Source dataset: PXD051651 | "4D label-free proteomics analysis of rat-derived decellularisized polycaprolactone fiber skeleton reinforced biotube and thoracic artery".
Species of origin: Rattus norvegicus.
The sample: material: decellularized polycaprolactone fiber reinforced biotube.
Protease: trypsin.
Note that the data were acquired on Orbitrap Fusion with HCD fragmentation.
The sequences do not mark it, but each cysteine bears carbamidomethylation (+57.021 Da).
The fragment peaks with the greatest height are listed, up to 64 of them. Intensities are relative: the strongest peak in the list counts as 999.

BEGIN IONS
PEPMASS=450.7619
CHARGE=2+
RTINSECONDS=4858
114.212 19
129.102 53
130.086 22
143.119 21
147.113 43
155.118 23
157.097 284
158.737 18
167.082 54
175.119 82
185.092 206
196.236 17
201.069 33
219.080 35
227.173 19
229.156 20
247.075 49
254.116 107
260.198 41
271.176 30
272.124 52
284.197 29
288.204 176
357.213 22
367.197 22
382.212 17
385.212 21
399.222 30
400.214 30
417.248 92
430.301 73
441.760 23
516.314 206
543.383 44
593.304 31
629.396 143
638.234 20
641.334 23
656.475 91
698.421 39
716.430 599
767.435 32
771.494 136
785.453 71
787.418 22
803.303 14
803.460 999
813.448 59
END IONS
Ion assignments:
mz,ion
157.097,a2
167.082,b2-H2O
175.119,y1
185.092,b2
254.116,b3-H2O
271.176,y2-NH3
272.124,b3
288.204,y2
357.213,a4
367.197,b4-H2O
385.212,b4
400.214,y3-NH3
417.248,y3
441.760,prec-H2O^2+
516.314,y4
629.396,y5
698.421,y6-H2O
716.430,y6
785.453,y7-H2O
803.460,y7
Top candidate: PSSLVELR
Est. probability: 99%
Calculated monoisotopic mass: 899.5076 Da
Precursor mass error: +1.8 ppm
Cleavages seen: 7 of 7
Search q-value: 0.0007
Measured neutral mass: 899.509 Da
Residues whose order the peaks leave open: none